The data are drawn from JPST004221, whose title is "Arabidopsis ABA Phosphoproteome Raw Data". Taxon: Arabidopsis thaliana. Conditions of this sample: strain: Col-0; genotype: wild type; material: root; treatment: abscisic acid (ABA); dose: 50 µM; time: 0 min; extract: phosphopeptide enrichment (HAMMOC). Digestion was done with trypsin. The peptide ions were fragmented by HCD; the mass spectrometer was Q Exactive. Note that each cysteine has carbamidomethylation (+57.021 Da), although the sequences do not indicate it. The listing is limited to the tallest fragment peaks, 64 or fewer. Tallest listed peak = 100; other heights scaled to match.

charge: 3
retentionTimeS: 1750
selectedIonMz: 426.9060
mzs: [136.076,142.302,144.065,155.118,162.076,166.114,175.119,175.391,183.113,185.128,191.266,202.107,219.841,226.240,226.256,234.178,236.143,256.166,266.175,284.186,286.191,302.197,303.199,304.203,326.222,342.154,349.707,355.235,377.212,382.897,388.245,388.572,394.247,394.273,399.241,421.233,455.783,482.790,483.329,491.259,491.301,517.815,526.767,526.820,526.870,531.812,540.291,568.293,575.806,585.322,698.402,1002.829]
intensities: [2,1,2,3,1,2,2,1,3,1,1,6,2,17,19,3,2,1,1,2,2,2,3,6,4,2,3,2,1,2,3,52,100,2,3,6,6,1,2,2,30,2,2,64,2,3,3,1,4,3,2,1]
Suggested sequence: KAALVLNAS[Phospho]RR, firm
Theoretical neutral mass: 1277.6969 Da
Precursor error: -0.6 ppm
Matched intensity: 61%
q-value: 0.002
Neutral mass: 1277.696 Da
Stretches of unproven order: A3-V5, N7-S9
Assigned peaks:
m/z 166.11: y2^2
m/z 175.12: y1
m/z 183.11: b2-NH3
m/z 185.13: internal AL
m/z 236.14: y4-H3PO4^2
m/z 256.17: internal AAL
m/z 342.15: y5^2
m/z 349.71: y6-H3PO4^2
m/z 355.24: internal AALV
m/z 394.25: parent-H3PO4^3
m/z 399.24: y7-H3PO4^2
m/z 421.23: parent-NH3^3
m/z 455.78: y8-H3PO4^2
m/z 483.33: b5
m/z 491.30: y9-H3PO4^2
m/z 526.82: y10-H3PO4^2
m/z 540.29: y9^2
m/z 575.81: y10^2
m/z 585.32: y5-H3PO4
m/z 698.40: y6-H3PO4